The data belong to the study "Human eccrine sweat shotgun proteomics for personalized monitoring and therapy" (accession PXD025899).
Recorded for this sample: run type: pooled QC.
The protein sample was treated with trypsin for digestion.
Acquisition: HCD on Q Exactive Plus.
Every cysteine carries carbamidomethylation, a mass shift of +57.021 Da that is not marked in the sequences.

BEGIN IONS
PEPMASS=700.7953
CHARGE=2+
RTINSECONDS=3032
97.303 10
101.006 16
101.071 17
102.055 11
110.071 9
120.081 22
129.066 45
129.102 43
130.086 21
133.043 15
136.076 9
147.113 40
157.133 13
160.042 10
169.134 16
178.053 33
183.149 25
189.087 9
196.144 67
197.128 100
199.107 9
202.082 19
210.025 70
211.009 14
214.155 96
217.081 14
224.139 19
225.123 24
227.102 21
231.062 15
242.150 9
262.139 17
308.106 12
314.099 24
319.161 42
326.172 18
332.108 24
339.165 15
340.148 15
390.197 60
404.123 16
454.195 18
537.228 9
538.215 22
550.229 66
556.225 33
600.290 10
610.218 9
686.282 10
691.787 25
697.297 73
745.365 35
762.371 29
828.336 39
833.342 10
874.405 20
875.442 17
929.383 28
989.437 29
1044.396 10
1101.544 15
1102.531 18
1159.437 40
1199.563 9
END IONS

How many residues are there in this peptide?
12 residues long.

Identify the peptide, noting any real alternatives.
QIDDTMFCAGDK 99%

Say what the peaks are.
a1 (101.07) | immonium F (120.08) | AG internal (129.07) | y1-18 (129.10) | y1-17 (130.09) | immonium C(cam) (133.04) | y1 (147.11) | DT-28 internal (189.09) | a2 (214.16) | DT internal (217.08) | b2-18 (224.14) | b2-17 (225.12) | DD internal (231.06) | b2 (242.15) | y2 (262.14) | FC internal (308.11) | DDT-18 internal (314.10) | y3 (319.16) | DDT internal (332.11) | b3-18 (339.17) | b3-17 (340.15) | y4 (390.20) | CAGD internal (404.12) | b4-18 (454.20) | y5 (550.23) | b5-17 (556.23) | b6-18 (686.28) | precursor-18^2 (691.79) | y6 (697.30) | y7 (828.34) | b7-18 (833.34) | y8 (929.38) | y10 (1159.44)

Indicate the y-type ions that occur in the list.
y1, y2, y3, y4, y5, y6, y7, y8 and y10.